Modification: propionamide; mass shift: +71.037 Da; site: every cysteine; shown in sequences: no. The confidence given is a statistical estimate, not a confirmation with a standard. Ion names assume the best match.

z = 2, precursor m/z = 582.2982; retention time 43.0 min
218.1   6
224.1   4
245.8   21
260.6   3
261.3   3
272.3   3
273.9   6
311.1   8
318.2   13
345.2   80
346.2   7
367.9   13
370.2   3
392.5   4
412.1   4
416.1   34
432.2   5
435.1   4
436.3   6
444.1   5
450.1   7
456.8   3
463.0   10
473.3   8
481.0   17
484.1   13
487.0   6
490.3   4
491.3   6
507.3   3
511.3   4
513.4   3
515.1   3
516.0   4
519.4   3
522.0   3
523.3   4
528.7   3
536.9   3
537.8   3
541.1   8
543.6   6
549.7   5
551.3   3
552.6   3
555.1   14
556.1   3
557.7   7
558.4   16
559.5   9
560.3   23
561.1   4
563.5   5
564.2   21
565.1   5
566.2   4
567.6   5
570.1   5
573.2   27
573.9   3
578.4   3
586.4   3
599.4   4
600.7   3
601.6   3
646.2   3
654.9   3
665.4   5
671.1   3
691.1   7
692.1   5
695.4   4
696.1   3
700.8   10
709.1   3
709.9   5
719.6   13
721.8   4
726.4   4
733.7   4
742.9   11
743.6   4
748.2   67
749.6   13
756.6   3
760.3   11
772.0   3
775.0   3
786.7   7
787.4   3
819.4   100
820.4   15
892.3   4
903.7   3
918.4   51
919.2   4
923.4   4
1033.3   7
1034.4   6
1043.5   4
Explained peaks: 218.1 (a2); 245.8 (b2); 318.2 (y4); 345.2 (b3); 416.1 (b4); 463.0 (y5-18); 473.3 (b5); 481.0 (y5); 573.2 (prec-18^2); 586.4 (b6); 748.2 (y8); 819.4 (y9); 820.4 (y9 iso1); 918.4 (y10)
Top hit: CAVAGIPYGGGK (very strong, 99%)
Formula: C51H82N14O15S
From protein: Glutamate dehydrogenase (CPZ25_017985, A0A4P9CEG8)
Location: 94-105
Neutral mass: 1162.582 Da
Order not shown by the fragments: C1-A2, G9-K12

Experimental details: Organism(s): Eubacterium maltosivorans. Eubacterium maltosivorans, a human intestinal acetogen, was grown on lactate plus acetate, on H2/CO2, or on glucose to find proteins involved in lactate use and in the Wood-Ljungdahl pathway. Cell proteomes from each growth condition (three biological replicates each) were compared. Sample details: material: cells; time: late exponential phase. Digested with trypsin. Data were collected with CID fragmentation on LTQ Orbitrap. Fragments were measured at unit resolution, so match them within 0.5 m/z.